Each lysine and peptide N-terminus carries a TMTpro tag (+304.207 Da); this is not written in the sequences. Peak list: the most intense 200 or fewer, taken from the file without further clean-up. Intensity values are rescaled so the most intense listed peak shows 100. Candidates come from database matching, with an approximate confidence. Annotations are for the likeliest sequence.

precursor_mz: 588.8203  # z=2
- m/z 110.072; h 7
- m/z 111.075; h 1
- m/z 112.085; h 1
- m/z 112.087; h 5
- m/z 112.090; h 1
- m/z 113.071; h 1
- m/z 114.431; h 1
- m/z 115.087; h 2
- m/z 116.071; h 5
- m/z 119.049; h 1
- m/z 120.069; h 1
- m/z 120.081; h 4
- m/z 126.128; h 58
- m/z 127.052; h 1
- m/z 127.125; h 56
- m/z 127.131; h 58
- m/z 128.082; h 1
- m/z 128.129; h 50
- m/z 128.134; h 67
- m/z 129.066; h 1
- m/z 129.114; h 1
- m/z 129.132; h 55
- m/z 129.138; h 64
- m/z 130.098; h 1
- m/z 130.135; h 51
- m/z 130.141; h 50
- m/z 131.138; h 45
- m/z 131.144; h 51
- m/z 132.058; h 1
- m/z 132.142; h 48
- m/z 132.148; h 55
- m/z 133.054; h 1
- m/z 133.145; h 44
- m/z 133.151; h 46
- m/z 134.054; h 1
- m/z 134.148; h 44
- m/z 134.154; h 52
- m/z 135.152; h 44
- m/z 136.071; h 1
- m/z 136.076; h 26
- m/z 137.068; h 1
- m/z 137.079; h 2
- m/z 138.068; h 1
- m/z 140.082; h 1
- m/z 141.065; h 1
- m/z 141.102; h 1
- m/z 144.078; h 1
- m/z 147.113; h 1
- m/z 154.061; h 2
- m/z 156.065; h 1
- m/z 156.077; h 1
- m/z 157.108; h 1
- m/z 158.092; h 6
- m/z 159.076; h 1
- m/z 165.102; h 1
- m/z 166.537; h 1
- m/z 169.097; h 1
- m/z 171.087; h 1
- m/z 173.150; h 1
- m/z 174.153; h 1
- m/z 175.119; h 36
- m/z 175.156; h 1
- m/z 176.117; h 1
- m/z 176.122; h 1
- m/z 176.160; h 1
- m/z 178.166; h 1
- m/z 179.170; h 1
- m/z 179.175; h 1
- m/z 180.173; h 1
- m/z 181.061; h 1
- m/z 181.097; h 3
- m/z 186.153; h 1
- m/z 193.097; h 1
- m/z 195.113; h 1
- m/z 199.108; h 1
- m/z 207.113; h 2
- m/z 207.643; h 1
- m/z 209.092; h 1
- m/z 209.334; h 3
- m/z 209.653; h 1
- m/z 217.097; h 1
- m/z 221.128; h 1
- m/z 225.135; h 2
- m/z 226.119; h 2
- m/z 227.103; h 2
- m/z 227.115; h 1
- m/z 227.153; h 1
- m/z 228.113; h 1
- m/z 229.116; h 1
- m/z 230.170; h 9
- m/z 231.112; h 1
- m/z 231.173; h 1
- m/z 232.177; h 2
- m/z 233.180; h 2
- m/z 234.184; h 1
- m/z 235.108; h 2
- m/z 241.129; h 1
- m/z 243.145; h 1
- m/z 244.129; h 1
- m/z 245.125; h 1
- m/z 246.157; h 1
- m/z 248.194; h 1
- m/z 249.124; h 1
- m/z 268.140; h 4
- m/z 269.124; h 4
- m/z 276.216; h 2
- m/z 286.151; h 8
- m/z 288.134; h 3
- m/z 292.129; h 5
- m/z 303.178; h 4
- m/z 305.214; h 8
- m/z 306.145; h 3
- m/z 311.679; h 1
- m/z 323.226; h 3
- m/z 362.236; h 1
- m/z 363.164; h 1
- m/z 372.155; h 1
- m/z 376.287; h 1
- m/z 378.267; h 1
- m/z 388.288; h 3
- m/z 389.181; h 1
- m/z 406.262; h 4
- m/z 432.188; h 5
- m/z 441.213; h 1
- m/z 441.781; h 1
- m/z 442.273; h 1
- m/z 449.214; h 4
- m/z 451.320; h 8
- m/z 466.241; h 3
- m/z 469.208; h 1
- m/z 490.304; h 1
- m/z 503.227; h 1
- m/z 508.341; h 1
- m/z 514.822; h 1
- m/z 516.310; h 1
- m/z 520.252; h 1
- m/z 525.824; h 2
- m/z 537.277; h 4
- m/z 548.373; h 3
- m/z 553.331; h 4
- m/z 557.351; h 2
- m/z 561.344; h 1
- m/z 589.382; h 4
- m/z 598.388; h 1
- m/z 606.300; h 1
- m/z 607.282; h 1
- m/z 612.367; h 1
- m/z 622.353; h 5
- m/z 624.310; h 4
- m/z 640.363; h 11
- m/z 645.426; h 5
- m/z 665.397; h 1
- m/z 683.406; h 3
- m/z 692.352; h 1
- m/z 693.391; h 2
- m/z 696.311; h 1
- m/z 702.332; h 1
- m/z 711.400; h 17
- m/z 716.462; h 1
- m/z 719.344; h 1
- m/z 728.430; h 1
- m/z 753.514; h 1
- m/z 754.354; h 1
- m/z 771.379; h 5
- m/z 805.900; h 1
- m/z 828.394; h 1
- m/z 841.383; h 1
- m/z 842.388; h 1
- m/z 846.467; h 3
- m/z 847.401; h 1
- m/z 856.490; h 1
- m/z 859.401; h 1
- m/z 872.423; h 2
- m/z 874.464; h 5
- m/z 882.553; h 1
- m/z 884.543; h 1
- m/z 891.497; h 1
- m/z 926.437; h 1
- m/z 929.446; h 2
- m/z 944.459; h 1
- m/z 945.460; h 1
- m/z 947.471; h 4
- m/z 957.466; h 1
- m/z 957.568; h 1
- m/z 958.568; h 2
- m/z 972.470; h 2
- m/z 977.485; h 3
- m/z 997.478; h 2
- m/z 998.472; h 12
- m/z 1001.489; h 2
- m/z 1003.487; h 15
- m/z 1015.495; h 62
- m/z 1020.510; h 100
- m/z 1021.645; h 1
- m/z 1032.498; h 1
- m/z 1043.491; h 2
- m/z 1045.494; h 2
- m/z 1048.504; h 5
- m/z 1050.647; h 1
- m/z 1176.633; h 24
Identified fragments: 128.134 = reporter ion; 129.138 = reporter ion; 126.128 = reporter ion; 127.131 = reporter ion; 127.125 = reporter ion; 129.132 = reporter ion; 132.148 = reporter ion; 134.154 = reporter ion; 131.144 = reporter ion; 130.135 = reporter ion; 130.141 = reporter ion; 128.129 = reporter ion; 132.142 = reporter ion; 133.151 = reporter ion; 131.138 = reporter ion; 134.148 = reporter ion; 135.152 = reporter ion; 133.145 = reporter ion; 175.119 = y1; 136.076 = imm Y; 1176.633 = parent; 711.400 = b4; 640.363 = b3; 286.151 = y2-NH3; 305.214 = tag ion; 158.092 = y1-NH3; 771.379 = y6; 112.087 = imm R-NH3; 874.464 = b5; 622.353 = b3-H2O; 406.262 = b1; 553.331 = b2; 537.277 = y4; 303.178 = y2; 449.214 = y3-NH3; 624.310 = y5; 120.081 = imm F; 846.467 = a5; 306.145 = internal-FSA; 683.406 = a4; 288.134 = internal-FSA-H2O; 466.241 = y3; 693.391 = b4-H2O; 137.079 = imm Y+i; 363.164 = internal-AYQ; 157.108 = y1-H2O; 378.267 = a1; 612.367 = a3; 176.122 = y1+i; 520.252 = y4-NH3; 754.354 = y6-NH3; 469.208 = internal-FSAY; 607.282 = y5-NH3; 129.114 = imm R; 606.300 = y5-H2O
Call: TFSAYQR
Confidence in the match: 99%
Next best: -
Modifications: only the fixed ones
Formula: C47[13C]7H82N12[15N]2O15
Monoisotopic mass: 1175.6260 Da
Mass error: +0.1 ppm
Matched intensity: 75%
Bonds covered: 6 of 6
Taxon: Homo sapiens
Neutral mass: 1175.626 Da

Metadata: Sample organism: Homo sapiens. The peptides come from proteins digested with trypsin. Instrument: Q Exactive HF-X. Note that fragments of known charge are reported as if singly charged.